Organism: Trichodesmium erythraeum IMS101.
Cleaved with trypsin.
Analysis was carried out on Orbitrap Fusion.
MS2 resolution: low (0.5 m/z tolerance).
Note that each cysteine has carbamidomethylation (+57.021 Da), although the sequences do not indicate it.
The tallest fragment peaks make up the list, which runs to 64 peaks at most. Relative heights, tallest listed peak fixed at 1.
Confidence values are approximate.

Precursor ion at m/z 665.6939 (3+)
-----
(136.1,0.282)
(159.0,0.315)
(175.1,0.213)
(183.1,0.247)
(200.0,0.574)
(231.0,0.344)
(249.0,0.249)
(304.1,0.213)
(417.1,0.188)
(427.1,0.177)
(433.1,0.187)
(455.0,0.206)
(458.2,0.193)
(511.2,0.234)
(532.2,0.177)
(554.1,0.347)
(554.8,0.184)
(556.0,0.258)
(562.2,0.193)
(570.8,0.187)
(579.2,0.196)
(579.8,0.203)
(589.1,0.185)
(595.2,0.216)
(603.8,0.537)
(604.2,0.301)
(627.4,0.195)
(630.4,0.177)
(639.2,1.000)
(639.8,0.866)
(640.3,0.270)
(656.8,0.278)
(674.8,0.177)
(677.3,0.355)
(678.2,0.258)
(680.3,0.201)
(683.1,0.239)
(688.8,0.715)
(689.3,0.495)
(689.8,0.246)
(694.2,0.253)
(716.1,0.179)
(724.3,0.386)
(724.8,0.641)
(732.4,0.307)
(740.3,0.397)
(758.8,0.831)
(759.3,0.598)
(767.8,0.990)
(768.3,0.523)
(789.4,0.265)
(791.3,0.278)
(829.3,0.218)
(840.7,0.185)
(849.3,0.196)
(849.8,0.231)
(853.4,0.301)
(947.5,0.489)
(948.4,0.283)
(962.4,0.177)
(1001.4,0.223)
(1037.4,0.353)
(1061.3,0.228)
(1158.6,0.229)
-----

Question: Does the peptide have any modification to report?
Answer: No, there is none to report.

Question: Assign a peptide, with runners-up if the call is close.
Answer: IRKPTCHITVAVASLVDD
Match confidence: 0.99

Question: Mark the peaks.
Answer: y2 = 249.0; y8 = 789.4; b3²⁺ = 200.0; b9²⁺ = 554.1; b10²⁺ = 603.8; b11²⁺ = 639.2; b12²⁺ = 688.8; b13²⁺ = 724.8; b14²⁺ = 767.8; b11-H2O²⁺ = 630.4